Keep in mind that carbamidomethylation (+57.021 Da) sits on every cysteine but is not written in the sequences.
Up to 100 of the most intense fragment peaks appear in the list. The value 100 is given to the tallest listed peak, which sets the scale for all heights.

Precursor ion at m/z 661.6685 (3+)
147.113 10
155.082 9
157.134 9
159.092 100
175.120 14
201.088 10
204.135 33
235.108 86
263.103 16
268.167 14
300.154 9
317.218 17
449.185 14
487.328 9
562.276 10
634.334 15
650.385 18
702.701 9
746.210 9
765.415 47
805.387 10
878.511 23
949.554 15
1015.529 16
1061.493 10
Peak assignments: 147.113 (y1), 204.135 (y2), 317.218 (y3), 487.328 (y5), 650.385 (y6), 765.415 (y7), 878.511 (y8), 949.554 (y9), 263.103 (b2), 449.185 (b3), 562.276 (b4), 235.108 (a2), 201.088 (EA internal), 300.154 (ALD internal), 159.092 (imm(W))
Peptide matches:
1) DFWLNTQEALDYGLLGK (99%)
PTMs: none
Formula: C92H135N21O28
Calculated monoisotopic mass: 1981.9785 Da
Error: +2.6 ppm
Share of listed intensity explained: 79%
Backbone bonds with an ion: 11 of 16
From protein: ATP-dependent Clp protease proteolytic subunit (clpP, P54414)
Species: Paracoccus denitrificans
Neutral mass: 1981.984 Da
Order not fixed by the main ion series: D1-F2, N5-E8, G13-L14

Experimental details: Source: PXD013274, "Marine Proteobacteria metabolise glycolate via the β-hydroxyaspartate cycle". Material from Paracoccus denitrificans PD1222 was analysed. Sample details: strain: PD1222; material: cells; time: mid-exponential phase; extract: SDS lysate, tryptic peptides (SP3). Protein digestion was performed with trypsin. The peptides were measured on Q Exactive.